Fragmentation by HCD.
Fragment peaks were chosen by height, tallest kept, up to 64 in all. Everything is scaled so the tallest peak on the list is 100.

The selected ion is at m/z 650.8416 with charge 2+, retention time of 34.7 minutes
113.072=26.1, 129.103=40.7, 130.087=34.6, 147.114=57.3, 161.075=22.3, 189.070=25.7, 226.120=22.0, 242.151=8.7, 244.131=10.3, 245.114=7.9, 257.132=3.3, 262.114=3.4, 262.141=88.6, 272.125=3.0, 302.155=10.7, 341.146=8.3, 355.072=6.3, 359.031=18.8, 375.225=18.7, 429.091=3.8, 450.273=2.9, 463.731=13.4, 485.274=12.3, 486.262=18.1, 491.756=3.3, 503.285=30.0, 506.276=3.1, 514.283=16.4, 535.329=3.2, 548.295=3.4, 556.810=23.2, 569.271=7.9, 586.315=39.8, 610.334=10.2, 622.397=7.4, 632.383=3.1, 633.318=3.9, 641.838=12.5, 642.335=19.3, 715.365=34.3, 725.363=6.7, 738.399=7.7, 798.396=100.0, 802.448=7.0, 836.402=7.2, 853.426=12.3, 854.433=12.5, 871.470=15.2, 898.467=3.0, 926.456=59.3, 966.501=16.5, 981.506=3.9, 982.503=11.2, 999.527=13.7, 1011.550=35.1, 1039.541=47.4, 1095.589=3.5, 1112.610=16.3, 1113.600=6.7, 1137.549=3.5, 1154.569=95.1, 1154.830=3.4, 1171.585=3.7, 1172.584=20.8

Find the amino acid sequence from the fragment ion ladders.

The precursor at m/z 650.8416, charge 2+, has a neutral mass of 1299.669 Da.

y ions read from the C-terminal end; the starting point is water plus a proton (19.018):
y1 147.114: +128.096 = K
y2 262.141: +115.027 = D
y3 375.225: +113.084 = L/I
y4 503.285: +128.060 = Q
y6 715.365: +212.080 = a gap (could be D + P, in either order)
y7 871.470: +156.105 = R
y8 999.527: +128.057 = Q
y9 1112.610: +113.083 = L/I
Spacing between the final y ion and MH+: 188.07 = a gap (could be G + M, or S + T, in either order)

b ladder from the N-terminus, baseline proton = 1.007:
b2 189.070: +188.063 = a gap (could be G + M, or S + T, in either order)
b3 302.155: +113.085 = L/I
b5 586.315: +284.160 = a gap (could be Q + R, in either order)
b7 798.396: +212.081 = a gap (could be D + P, in either order)
b8 926.456: +128.060 = Q
b9 1039.541: +113.085 = L/I
b10 1154.569: +115.028 = D
From the final b ion to the whole peptide (MH+ minus water): 128.10 = K

Sequence with mass gaps: (188.063 Da)LQR(212.081 Da)QLDK. Each L may be isoleucine.

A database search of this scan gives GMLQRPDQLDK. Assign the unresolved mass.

188.063 = GM (calculated 188.062)
212.081 = PD (calculated 212.080)
Calculated mass 1299.661 Da; observed 1299.669 Da.

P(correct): 0.99
Peaks accounted for: y1 at 147.114, y2 at 262.141, y3 at 375.225, y4 at 503.285, y6 at 715.365, y7 at 871.470, y8 at 999.527, y9 at 1112.610, y9^2 at 556.810, b2 at 189.070, b3 at 302.155, b5 at 586.315, b7 at 798.396, b8 at 926.456, b8^2 at 463.731, b9 at 1039.541, b10 at 1154.569, y1-H2O at 129.103, y1-NH3 at 130.087, y2-H2O at 244.131, y2-NH3 at 245.114, y4-H2O at 485.274, y4-NH3 at 486.262, y7-NH3 at 854.433, y8-NH3 at 982.503, y8-NH3^2 at 491.756, y9-NH3 at 1095.589, y9-NH3^2 at 548.295, b10-NH3 at 1137.549, b10-NH3^2 at 569.271, a2 at 161.075, a8 at 898.467, a9 at 1011.550, precursor-H2O^2 at 641.838, int. LQ at 242.151, int. PDQ at 341.146, precursor-H2O^2 iso1 at 642.335